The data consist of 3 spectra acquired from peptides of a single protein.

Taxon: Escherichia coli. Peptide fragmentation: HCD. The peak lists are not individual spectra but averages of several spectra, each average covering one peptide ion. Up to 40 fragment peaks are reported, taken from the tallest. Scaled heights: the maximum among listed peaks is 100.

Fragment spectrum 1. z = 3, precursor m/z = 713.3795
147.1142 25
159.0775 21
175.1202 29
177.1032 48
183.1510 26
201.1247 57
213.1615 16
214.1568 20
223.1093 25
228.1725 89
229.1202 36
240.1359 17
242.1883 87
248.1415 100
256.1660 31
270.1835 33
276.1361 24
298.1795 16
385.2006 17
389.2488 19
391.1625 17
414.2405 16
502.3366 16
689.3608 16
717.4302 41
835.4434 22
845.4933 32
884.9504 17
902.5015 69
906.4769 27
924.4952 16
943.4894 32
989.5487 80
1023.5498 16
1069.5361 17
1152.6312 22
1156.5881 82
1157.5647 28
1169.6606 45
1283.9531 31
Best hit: (+57.02)-AFDGKLPISYSGGASQLTIR [secure]
Peak labels: 175.1202 is y1, 248.1415 is a2, 276.1361 is b2, 298.1795 is internal PIS, 385.2006 is b7-NH3 2+, 389.2488 is y3, 391.1625 is b3, 414.2405 is y8-H2O 2+, 502.3366 is y4, 689.3608 is b6, 717.4302 is y6, 845.4933 is y8, 902.5015 is y9, 989.5487 is y10, 1152.6312 is y11

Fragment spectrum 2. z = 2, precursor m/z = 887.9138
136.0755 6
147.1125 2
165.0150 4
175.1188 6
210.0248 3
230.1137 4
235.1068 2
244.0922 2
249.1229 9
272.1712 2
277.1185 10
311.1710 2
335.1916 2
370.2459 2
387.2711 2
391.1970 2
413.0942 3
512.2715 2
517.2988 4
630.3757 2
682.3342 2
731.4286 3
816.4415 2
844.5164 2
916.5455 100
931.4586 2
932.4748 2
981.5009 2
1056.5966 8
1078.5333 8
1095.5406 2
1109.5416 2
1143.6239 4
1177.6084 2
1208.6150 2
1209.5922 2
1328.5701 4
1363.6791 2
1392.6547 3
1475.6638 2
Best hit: FEYGC(+31.99)SPDLTIEQLK [secure]
Peak labels: 136.0755 is immonium Y, 147.1125 is y1, 249.1229 is a2, 277.1185 is b2, 370.2459 is y3-H2O, 517.2988 is y4, 630.3757 is y5, 731.4286 is y6, 844.5164 is y7, 1056.5966 is y9, 1143.6239 is y10

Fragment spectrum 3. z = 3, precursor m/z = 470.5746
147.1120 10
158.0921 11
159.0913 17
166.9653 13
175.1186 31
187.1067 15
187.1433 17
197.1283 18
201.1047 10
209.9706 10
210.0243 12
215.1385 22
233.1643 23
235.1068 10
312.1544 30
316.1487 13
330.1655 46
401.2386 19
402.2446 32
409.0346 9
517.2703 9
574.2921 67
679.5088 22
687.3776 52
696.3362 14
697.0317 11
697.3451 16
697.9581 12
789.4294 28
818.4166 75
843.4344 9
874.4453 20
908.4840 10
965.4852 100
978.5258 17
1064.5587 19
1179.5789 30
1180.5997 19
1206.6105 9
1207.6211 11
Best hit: LTDVFM(+15.99)IGDVQR [secure]
Peak labels: 158.0921 is y1-NH3, 175.1186 is y1, 187.1433 is a2, 197.1283 is b2-H2O, 215.1385 is b2, 312.1544 is b3-H2O, 316.1487 is internal TDV, 330.1655 is b3, 402.2446 is y3, 517.2703 is y4, 574.2921 is y5, 687.3776 is y6, 818.4166 is b7-H2O

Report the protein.
Putative oxidoreductase YgfK (ygfK, Q46811).

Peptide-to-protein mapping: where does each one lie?
AFDGKLPISYSGGASQLTIR (354-373), FEYGCSPDLTIEQLK (617-631), LTDVFMIGDVQR (817-828).

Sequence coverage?
Residues covered: 47; residues in the protein: 1032; coverage: 5%.